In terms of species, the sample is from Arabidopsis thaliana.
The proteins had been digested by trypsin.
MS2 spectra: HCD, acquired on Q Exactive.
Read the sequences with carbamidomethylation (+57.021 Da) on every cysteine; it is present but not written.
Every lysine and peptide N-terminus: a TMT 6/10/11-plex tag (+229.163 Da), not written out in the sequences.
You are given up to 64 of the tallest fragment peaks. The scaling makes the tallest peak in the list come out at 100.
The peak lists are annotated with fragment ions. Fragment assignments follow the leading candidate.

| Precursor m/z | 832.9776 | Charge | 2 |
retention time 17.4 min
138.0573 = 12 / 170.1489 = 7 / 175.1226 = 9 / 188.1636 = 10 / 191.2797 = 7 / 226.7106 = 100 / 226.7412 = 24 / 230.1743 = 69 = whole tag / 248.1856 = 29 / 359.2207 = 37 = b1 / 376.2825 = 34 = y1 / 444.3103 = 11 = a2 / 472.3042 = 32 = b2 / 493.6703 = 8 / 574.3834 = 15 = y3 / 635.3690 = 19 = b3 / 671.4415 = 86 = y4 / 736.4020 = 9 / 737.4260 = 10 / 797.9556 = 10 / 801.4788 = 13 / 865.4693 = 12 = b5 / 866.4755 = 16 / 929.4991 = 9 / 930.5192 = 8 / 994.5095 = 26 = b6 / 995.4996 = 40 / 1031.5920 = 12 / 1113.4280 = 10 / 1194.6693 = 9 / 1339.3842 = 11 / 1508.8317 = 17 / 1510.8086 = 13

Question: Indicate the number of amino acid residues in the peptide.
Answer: Peptide length = 10 residues.

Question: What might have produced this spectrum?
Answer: EIYTEEPPTK
Estimated confidence: secure
Lower-ranked matches: none close

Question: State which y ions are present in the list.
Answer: y1, y3 and y4.

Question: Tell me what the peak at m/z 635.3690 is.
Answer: The ion b3 accounts for m/z 635.3690: the first 3 residues (EIY), charge 1+.

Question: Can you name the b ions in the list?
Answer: b1, b2, b3, b5 and b6.